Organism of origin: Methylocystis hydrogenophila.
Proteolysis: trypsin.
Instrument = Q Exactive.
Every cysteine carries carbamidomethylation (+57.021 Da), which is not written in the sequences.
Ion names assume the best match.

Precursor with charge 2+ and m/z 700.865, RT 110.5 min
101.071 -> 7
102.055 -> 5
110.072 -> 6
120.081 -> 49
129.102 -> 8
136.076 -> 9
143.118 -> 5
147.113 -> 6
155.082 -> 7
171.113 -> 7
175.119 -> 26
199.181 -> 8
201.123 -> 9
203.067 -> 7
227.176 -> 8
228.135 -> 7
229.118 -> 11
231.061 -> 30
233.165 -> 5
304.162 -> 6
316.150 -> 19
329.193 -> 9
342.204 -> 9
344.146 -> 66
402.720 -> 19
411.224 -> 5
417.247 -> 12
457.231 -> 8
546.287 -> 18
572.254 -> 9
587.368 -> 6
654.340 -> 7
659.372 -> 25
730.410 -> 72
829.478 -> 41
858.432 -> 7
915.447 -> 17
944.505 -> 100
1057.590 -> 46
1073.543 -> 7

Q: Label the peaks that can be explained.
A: y1 +R = 175.119, y2 +E = 304.162, y3 +L = 417.247, y4 +E = 546.287, y5 +L = 659.372, y6 +A = 730.410, y7 +V = 829.478, y8 +D = 944.505, y9 +L = 1057.590, b2 +DD = 231.061, b3 +L = 344.146, b4 +L = 457.231, b5 +D = 572.254, a2 = 203.067, a3 = 316.150, internal VA-CO = 143.118, internal VA = 171.113, internal LL-CO = 199.181, internal DL-CO = 201.123, internal LL = 227.176, internal DL = 229.118, internal DLL = 342.204, imm E = 102.055

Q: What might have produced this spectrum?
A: DDLLDVALELER [very high]

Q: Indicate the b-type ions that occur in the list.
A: b2, b3, b4 and b5.

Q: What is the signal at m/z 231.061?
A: Assignment for m/z 231.061: b2, i.e. the first 2 residues (DD), charge 1+.

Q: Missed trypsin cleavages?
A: Count: 0.

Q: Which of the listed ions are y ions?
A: y1, y2, y3, y4, y5, y6, y7, y8 and y9.